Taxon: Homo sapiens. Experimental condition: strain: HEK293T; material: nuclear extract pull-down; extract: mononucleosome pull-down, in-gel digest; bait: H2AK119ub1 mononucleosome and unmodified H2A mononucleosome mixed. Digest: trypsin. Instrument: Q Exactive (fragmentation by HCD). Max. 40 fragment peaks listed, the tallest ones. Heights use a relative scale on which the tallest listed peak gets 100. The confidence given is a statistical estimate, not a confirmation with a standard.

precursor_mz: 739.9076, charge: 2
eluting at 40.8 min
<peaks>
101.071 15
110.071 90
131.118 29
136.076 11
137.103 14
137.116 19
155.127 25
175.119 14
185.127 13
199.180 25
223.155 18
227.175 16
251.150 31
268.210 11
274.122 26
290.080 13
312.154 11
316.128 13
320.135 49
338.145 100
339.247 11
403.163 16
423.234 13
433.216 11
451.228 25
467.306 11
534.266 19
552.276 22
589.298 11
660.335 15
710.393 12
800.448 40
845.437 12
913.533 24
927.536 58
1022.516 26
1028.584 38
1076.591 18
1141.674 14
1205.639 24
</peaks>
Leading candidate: EAHLTPYSLQAIK(+8.01), confident
Formula: C61[13C]6H107N15[15N]2O20
Precursor error: -0.9 ppm
Share of listed intensity explained: 66%
Backbone bonds with an ion: 7 of 12
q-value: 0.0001
From protein: Replication factor C subunit 1 (RFC1, P35251)
Order not fixed by the main ion series: E1-H3, P6-L9
Identified fragments:
<peaks>
101.071 15 = immonium Q
110.071 90 = immonium H
131.118 29 = unassigned
136.076 11 = immonium Y
137.103 14 = unassigned
137.116 19 = y1-H2O
155.127 25 = y1
175.119 14 = unassigned
185.127 13 = AI internal
199.180 25 = unassigned
223.155 18 = HL-CO internal
227.175 16 = unassigned
251.150 31 = HL internal
268.210 11 = y2
274.122 26 = unassigned
290.080 13 = unassigned
312.154 11 = unassigned
316.128 13 = unassigned
320.135 49 = b3-H2O
338.145 100 = b3
339.247 11 = y3
403.163 16 = unassigned
423.234 13 = a4
433.216 11 = b4-H2O
451.228 25 = b4
467.306 11 = y4
534.266 19 = b5-H2O
552.276 22 = b5
589.298 11 = PYSLQ internal
660.335 15 = PYSLQA internal
710.393 12 = unassigned
800.448 40 = unassigned
845.437 12 = unassigned
913.533 24 = unassigned
927.536 58 = y8
1022.516 26 = unassigned
1028.584 38 = y9
1076.591 18 = unassigned
1141.674 14 = y10
1205.639 24 = unassigned
</peaks>